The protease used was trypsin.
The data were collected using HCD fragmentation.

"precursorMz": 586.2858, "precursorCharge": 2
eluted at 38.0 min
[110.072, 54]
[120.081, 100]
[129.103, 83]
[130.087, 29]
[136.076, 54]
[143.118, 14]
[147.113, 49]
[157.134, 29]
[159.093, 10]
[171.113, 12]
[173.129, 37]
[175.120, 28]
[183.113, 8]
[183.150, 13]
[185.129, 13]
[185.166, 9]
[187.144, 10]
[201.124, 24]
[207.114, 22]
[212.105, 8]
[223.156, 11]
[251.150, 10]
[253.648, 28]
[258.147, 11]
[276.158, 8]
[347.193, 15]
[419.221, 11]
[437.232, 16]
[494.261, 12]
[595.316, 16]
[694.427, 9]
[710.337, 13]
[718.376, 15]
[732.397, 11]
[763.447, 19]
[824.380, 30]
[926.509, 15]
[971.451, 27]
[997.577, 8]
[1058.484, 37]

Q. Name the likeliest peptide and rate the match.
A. ISFNDTFAEK
Est. probability: 99%

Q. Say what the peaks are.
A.
* 147.113 = y1
* 276.158 = y2
* 347.193 = y3
* 494.261 = y4
* 595.316 = y5
* 710.337 = y6
* 824.380 = y7
* 971.451 = y8
* 1058.484 = y9
* 201.124 = b2
* 129.103 = y1-H2O
* 130.087 = y1-NH3
* 258.147 = y2-H2O
* 183.113 = b2-H2O
* 173.129 = a2
* 120.081 = F immonium

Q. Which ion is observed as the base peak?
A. Ion F immonium is the peak at m/z 120.081: the immonium ion of phenylalanine.